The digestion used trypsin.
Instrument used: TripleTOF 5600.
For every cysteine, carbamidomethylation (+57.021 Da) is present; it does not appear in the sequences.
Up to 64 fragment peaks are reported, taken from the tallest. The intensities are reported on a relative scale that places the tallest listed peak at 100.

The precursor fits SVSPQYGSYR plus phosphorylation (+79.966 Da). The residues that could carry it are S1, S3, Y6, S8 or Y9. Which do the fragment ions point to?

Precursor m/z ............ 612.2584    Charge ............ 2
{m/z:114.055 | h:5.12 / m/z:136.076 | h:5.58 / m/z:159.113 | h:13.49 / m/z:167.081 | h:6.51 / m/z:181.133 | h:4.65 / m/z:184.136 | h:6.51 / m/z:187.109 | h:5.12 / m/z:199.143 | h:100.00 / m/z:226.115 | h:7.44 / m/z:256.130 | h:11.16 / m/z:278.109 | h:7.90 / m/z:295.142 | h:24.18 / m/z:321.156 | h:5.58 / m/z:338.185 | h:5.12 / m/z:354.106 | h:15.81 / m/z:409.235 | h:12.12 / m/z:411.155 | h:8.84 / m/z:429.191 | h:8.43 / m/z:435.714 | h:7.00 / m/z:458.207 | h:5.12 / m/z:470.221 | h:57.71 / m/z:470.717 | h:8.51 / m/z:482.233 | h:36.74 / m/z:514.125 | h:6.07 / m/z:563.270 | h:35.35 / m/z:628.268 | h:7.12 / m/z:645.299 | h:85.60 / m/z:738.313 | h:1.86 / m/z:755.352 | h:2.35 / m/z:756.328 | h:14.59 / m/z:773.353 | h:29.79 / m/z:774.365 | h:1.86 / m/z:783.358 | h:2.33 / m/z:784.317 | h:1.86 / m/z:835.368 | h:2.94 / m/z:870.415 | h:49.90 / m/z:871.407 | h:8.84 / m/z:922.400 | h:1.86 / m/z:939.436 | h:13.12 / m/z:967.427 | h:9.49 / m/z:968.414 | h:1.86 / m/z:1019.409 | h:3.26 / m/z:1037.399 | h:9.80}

The site is S3: SVS[+79.9663]PQYGSYR. ion(s): b2+ at 187.109 and y8+ at 1037.399 | fits: S3 | does not fit: S1. Looking at y5+ at 645.299, y6+ at 773.353 and y7+ at 870.415, the match is with S3, not with Y6. The observation of b3+ at 354.106, y6+ at 773.353 and y7+ at 870.415 is consistent with S3 and inconsistent with S8.

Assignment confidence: 99%
Ion assignments: immonium Y (136.076), a2+ (159.113), b2+ (187.109), b3-H3PO4+ (256.130), y2-NH3+ (321.156), y2+ (338.185), b3+ (354.106), y7++ (435.714), y8-H3PO4++ (470.221), y4+ (482.233), p-H3PO4++ (563.270), y5-NH3+ (628.268), y5+ (645.299), y6-H2O+ (755.352), y6-NH3+ (756.328), y6+ (773.353), y7+ (870.415), y8-H3PO4+ (939.436), y8-H2O+ (1019.409), y8+ (1037.399)